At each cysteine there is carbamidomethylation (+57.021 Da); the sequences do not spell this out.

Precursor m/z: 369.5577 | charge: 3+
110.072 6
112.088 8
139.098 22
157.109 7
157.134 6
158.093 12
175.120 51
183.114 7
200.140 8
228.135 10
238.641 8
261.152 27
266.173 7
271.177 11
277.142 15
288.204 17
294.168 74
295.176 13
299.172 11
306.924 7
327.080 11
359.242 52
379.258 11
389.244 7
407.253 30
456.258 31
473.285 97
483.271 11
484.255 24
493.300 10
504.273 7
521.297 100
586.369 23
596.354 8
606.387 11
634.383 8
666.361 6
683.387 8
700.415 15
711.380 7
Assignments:
175.120 y1 +R
288.204 y2 +I
359.242 y3 +A
473.285 y4 +N
586.369 y5 +I
700.415 y6 +N
294.168 b2 +RH
407.253 b3 +L
521.297 b4 +N
261.152 b4++
634.383 b5 +I
157.109 y1-H2O
158.093 y1-NH3
271.177 y2-NH3
456.258 y4-NH3
683.387 y6-NH3
277.142 b2-NH3
389.244 b3-H2O
504.273 b4-NH3
266.173 a2
379.258 a3
493.300 a4
606.387 a5
200.140 LN-CO internal
228.135 LN internal
299.172 INA internal
110.072 imm H
112.088 imm R-NH3
Best match: RHLNINAIR (prob. 99%)
PTMs: none; Formula: C47H83N19O12; Monoisotopic mass: 1105.6469 Da; Mass error: +4.0 ppm; Matched intensity: 84%; Protein's organism: Homo sapiens; Neutral mass: 1105.651 Da; Stretches of unproven order: R1-H2

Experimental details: The biological source of the sample is Homo sapiens. The experiment used HCD for fragmentation.